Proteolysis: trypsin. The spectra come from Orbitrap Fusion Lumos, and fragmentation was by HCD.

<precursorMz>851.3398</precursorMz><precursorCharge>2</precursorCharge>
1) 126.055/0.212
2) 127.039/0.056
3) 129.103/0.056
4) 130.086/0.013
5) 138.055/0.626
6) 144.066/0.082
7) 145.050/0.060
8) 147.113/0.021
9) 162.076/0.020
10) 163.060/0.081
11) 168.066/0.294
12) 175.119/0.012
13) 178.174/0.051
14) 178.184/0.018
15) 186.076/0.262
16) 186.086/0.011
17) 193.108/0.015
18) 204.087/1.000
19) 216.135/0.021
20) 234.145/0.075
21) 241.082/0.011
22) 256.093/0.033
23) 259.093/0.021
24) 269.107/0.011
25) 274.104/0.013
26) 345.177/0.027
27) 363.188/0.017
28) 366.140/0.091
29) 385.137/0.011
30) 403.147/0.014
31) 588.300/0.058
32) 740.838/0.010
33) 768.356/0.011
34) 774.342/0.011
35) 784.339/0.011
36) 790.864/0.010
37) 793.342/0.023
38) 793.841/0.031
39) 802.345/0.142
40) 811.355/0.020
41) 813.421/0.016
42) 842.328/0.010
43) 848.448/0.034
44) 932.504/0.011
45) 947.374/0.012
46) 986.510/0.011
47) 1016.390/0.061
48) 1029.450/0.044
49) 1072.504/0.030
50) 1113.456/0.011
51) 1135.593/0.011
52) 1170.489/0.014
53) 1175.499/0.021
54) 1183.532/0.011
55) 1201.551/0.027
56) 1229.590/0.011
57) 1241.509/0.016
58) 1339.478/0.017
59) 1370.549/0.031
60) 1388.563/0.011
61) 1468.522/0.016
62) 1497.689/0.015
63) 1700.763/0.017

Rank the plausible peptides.
GSEEEGSDRS(ph)PQESK, 99%

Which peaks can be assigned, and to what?
- parent-H3PO4 2+, 802.345
- y2, 234.145
- b10-H3PO4, 1016.390
- y5, 588.300
- y1-H2O, 129.103
- b3-H2O, 256.093
- b13-H3PO4, 1370.549
- y10-H3PO4, 1072.504
- y11-H3PO4, 1201.551
- y3-H2O, 345.177
- y1, 147.113
- y2-H2O, 216.135
- y3, 363.188
- b12, 1339.478
- b13, 1468.522
- b12-H3PO4, 1241.509
- y7-H3PO4, 813.421
- y10, 1170.489
- b4, 403.147
- y1-NH3, 130.086
- b3, 274.104
- b9, 947.374
- y9, 1113.456
- b4-H2O, 385.137
- parent-H2O 2+, 842.328

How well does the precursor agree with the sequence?
The m/z should be 851.3336 in theory, so the error is +7.3 ppm.

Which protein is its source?
Neurofilament medium polypeptide (Nefm, P08553, Mus musculus), residues 714 to 728.